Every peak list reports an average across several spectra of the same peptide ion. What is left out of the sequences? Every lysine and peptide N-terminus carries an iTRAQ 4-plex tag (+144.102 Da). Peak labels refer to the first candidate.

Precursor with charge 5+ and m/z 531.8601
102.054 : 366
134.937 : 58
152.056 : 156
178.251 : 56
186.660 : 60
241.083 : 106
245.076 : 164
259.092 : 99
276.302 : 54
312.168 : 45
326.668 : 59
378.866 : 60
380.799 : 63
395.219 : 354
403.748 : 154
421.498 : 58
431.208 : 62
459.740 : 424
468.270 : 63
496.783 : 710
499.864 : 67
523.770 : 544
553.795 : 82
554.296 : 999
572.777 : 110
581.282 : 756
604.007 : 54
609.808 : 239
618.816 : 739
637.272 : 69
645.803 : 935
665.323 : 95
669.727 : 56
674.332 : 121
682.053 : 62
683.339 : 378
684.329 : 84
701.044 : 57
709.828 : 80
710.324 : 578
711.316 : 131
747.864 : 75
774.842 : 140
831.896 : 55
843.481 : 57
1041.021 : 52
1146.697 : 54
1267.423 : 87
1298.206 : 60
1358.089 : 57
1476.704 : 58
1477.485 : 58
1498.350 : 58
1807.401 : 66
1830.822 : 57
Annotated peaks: 554.296 (y7²⁺) | 645.803 (b8²⁺) | 581.282 (b7²⁺) | 618.816 (y8²⁺) | 496.783 (y6²⁺) | 710.324 (b9²⁺) | 523.770 (b6²⁺) | 459.740 (b5²⁺) | 683.339 (y9²⁺) | 102.054 (immonium E) | 395.219 (b4²⁺) | 609.808 (y8-H2O²⁺) | 245.076 (internal DE) | 403.748 (y4²⁺) | 774.842 (b10²⁺) | 674.332 (y9-H2O²⁺) | 241.083 (internal EE-H2O) | 259.092 (internal EE) | 747.864 (y10²⁺) | 468.270 (y5²⁺) | 1476.704 (y10-H2O)
Proposed sequence: DEQKEQDEEEDGEKENK
ID confidence: secure
Alternatives: none
PTMs: only the fixed ones | Molecular formula: C97[13C]12H175N27[15N]4O45 | Explained intensity: 77% | Source protein: Surface protein P113 (P113, Q8ILP3) | Order taken from the database: D1-K4, K14-K17

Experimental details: The sample is from Plasmodium falciparum. Ions fragmented via HCD.